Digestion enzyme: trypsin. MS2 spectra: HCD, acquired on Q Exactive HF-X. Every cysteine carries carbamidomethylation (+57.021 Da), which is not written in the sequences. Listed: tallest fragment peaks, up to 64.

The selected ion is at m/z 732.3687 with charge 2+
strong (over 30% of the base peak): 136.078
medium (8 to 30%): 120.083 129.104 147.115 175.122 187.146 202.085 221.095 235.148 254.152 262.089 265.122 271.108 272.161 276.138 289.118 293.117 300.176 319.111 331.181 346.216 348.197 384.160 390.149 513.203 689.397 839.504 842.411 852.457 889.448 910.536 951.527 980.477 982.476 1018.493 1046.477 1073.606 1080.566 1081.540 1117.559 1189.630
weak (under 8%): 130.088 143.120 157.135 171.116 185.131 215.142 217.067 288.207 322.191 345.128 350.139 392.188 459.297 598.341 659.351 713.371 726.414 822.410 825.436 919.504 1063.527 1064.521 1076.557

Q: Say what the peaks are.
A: {"y1": 147.12, "y3": 346.22, "y4": 459.30, "y6": 689.40, "y7": 852.46, "y8": 951.53, "y9": 1080.57, "b2": 221.10, "b3": 384.16, "b4": 513.20, "y1-H2O": 129.10, "y1-NH3": 130.09, "int GYE": 350.14, "int YEV": 392.19, "immonium Y": 136.08}

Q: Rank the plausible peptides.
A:
#1 YGYEVYTEIAQK - 99%
Further peaks fit a co-eluting peptide: SNSMGM[Oxidation]EDYIFR, 2+, precursor 733.32. Ions: y1 175.12, b2 202.09, b3 289.12, y2 322.19, y4 598.34, y5 713.37, y6 842.41, y8 1046.48